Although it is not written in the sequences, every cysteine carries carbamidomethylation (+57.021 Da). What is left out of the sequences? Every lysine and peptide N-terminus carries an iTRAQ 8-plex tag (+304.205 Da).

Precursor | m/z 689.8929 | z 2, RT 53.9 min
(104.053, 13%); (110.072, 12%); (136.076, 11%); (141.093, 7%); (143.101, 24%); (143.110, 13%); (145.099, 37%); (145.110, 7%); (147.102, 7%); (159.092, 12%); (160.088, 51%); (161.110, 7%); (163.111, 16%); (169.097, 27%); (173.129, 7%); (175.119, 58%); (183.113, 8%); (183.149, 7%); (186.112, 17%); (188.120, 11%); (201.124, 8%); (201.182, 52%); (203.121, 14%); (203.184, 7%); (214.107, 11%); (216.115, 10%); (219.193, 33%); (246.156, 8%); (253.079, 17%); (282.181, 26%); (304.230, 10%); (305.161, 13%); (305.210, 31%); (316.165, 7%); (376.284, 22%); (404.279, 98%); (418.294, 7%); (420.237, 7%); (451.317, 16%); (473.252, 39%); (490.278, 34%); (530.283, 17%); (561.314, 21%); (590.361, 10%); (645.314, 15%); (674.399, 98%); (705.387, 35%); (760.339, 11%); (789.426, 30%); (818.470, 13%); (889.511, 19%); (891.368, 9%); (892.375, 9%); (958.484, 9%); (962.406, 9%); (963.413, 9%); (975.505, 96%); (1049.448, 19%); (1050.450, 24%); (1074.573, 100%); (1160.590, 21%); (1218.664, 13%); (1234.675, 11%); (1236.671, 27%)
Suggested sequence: VWDLAPAFR
Assignment confidence: 0.99
Molecular formula: C59[13C]7H99N16[15N]O15
Share of listed intensity explained: 46%
Bond coverage: 6 of 8
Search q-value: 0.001
Protein: Transporter (C7M84_011403, A0A3R7M2U7)
Measured neutral mass: 1377.771 Da
Order not fixed by the main ion series: P6-F8
Peak identities:
m/z 175.119: y1
m/z 490.278: y4
m/z 561.314: y5
m/z 674.399: y6
m/z 789.426: y7
m/z 975.505: y8
m/z 404.279: b1
m/z 590.361: b2
m/z 705.387: b3
m/z 818.470: b4
m/z 889.511: b5
m/z 305.161: y2-NH3
m/z 473.252: y4-NH3
m/z 958.484: y8-NH3
m/z 376.284: a1
m/z 169.097: AP internal
m/z 282.181: LAP internal
m/z 316.165: PAF internal
m/z 159.092: Imm-W

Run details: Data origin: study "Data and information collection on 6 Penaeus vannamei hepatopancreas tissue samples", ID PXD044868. The sample under study is from Penaeus vannamei. Digestion enzyme: trypsin. Tandem mass spectra were obtained on Q Exactive HF.